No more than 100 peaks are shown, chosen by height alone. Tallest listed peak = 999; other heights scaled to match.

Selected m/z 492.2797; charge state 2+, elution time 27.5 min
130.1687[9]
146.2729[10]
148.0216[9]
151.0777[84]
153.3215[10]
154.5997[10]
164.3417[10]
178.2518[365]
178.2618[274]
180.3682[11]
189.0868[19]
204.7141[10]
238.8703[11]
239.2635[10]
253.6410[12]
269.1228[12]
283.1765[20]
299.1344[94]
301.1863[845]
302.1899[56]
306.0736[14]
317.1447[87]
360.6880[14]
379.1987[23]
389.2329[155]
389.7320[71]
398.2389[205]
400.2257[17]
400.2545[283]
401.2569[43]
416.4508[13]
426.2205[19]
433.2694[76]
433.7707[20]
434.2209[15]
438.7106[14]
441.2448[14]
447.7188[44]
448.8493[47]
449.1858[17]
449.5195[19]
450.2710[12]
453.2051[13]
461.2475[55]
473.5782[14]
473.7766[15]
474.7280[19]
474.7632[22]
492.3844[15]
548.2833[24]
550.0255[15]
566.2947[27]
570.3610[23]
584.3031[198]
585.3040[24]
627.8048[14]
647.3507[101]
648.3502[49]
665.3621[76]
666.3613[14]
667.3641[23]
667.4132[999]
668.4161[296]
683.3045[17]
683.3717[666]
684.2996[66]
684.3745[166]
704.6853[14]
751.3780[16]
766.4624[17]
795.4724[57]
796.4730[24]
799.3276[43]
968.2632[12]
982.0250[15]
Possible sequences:
1. STQPGLVPGK, secure
Modifications: none | Chemical formula: C43H74N12O14 | Monoisotopic mass: 982.5447 Da | Bond coverage: 5 of 9 | Taxon: Homo sapiens | Observed mass: 982.545 Da
Annotated peaks:
m/z 667.4132: y7
m/z 301.1863: y3
m/z 683.3717: b7
m/z 668.4161: y7 13C
m/z 400.2545: y4
m/z 398.2389: y8++
m/z 584.3031: b6
m/z 684.3745: b7 13C
m/z 299.1344: b3-H2O
m/z 317.1447: b3
m/z 665.3621: b7-H2O
m/z 795.4724: y8
m/z 302.1899: y3 13C
m/z 401.2569: y4 13C
m/z 566.2947: b6-H2O
m/z 585.3040: b6 13C
m/z 796.4730: y8 13C
m/z 570.3610: y6
m/z 283.1765: y3-H2O
m/z 189.0868: b2
m/z 666.3613: b7-H2O 13C
m/z 453.2051: b5-H2O

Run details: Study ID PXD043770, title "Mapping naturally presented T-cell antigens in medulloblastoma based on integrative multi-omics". Source species: Homo sapiens. Experimental condition: material: brain tumor tissue; clinical group: medulloblastoma; extract: HLA class I immunoprecipitation (W6/32). The spectra come from peptides that were not subjected to protease digestion. Acquired on Orbitrap Fusion Lumos with CID.